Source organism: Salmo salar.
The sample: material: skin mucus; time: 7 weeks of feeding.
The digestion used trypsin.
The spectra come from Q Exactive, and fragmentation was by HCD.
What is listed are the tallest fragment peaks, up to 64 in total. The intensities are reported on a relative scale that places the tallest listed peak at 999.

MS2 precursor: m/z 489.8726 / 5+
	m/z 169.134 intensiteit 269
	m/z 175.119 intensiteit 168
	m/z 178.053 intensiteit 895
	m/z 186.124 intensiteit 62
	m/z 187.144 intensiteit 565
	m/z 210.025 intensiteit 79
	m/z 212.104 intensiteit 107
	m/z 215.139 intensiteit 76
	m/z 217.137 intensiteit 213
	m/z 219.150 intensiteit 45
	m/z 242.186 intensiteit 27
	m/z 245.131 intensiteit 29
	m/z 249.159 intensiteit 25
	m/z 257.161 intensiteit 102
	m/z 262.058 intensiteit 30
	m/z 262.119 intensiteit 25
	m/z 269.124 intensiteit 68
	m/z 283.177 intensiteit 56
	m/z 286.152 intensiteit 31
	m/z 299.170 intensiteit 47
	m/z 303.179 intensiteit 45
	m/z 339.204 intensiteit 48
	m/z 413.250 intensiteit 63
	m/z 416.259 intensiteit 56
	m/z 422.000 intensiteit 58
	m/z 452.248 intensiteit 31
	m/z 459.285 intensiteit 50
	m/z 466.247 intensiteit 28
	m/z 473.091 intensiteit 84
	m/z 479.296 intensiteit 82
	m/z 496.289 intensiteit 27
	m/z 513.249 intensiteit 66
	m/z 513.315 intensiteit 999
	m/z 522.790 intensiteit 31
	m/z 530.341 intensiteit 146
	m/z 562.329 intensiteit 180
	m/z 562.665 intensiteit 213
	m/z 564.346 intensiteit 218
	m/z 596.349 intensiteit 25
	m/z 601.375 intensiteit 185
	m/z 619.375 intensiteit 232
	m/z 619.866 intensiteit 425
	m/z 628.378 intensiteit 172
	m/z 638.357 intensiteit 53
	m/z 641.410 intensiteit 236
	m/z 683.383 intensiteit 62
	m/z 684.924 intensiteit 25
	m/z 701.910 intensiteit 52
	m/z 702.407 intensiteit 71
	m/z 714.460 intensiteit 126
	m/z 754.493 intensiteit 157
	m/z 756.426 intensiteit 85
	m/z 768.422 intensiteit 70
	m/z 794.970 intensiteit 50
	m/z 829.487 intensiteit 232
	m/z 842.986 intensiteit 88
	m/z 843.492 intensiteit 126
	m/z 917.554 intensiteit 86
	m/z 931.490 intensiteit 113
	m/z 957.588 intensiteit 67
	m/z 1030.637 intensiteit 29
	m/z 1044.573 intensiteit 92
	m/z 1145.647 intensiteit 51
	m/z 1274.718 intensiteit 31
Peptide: IMGPNFTPGKKEDLYIKPIQR
How sure: about even
Close rivals: IMGPNFTPGKKEDLYLKPIQR (about even)
Peak labels for the first candidate: y1 at 175.119, y2 at 303.179, y3 at 416.259, y4 at 513.315, y4 2+ at 257.161, y5 at 641.410, y6 at 754.493, y7 at 917.554, y7 2+ at 459.285, y8 at 1030.637, y9 at 1145.647, y10 at 1274.718, y11 2+ at 701.910, y14 2+ at 842.986, y14 3+ at 562.329, b2 at 245.131, b5 at 513.249, y2-NH3 at 286.152, y4-NH3 at 496.289, a2 at 217.137, internal GPN at 269.124, internal PGK at 283.177, internal PIQ at 339.204, y14 3+ 13C at 562.665, y11 2+ 13C at 702.407, y14 2+ 13C at 843.492